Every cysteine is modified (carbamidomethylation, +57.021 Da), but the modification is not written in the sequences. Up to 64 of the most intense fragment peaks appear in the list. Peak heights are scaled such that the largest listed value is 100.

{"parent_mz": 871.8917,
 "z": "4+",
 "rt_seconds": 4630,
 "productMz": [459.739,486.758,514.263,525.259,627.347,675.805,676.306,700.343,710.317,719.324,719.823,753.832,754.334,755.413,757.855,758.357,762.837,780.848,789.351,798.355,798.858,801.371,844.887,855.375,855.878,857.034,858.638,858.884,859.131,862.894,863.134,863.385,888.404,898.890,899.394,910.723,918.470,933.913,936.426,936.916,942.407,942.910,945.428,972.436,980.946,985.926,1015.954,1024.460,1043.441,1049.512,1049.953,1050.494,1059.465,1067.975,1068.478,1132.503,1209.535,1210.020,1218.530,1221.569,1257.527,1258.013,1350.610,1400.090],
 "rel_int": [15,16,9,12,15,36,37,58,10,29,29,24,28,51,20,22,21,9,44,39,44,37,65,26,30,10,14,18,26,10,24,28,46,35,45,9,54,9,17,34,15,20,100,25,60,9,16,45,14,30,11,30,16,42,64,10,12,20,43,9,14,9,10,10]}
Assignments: 486.758 is y9^2+, 700.343 is y13^2+, 757.855 is y14^2+, 801.371 is y15^2+, 844.887 is y16^2+, 888.404 is y17^2+, 945.428 is y18^2+, 980.946 is y19^2+, 1024.460 is y20^2+, 1067.975 is y21^2+, 1132.503 is y22^2+, 1218.530 is y24^2+, 910.723 is y26^3+, 514.263 is b4, 627.347 is b5, 755.413 is b6, 918.470 is b7, 459.739 is b7^2+, 1049.512 is b8, 525.259 is b8^2+, 1221.569 is b10, 1350.610 is b11, 675.805 is b11^2+, 719.324 is b12^2+, 762.837 is b13^2+, 798.355 is b14^2+, 855.375 is b15^2+, 898.890 is b16^2+, 942.407 is b17^2+, 985.926 is b18^2+, 1043.441 is b19^2+, 936.426 is y18-H2O^2+, 936.916 is y18-NH3^2+, 972.436 is y19-NH3^2+, 1015.954 is y20-NH3^2+, 1059.465 is y21-NH3^2+, 1210.020 is y24-NH3^2+, 710.317 is b12-H2O^2+, 753.832 is b13-H2O^2+, 789.351 is b14-H2O^2+, 676.306 is b11^2+ M+1, 719.823 is b12^2+ M+1, 754.334 is b13-H2O^2+ M+1, 758.357 is y14^2+ M+1, 798.858 is b14^2+ M+1, 855.878 is b15^2+ M+1, 899.394 is b16^2+ M+1, 942.910 is b17^2+ M+1, 1068.478 is y21^2+ M+1
Peptide matches:
1. RVEELQYMGDESSANSSSDPESNPTSPMAGRR - 0.99
Formula: C139H222N44O57S2
Calculated monoisotopic mass: 3483.5267 Da
Precursor error: +3.2 ppm
Share of listed intensity explained: 86%
Measured neutral mass: 3483.538 Da
Residues whose order the peaks leave open: R1-E4, G9-D10, P20-N23, P24-R32

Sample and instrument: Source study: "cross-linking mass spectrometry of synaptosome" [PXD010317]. The sample was prepared from Mus musculus. Sample details: run type: fraction series; strain: C57BL/6; material: cerebellum; extract: synaptosome fraction; treatment: DSSO cross-linking; fraction: SCX fraction 18. Proteins were cut into peptides with trypsin. Tandem mass spectra were obtained on LTQ Orbitrap Elite by means of CID fragmentation.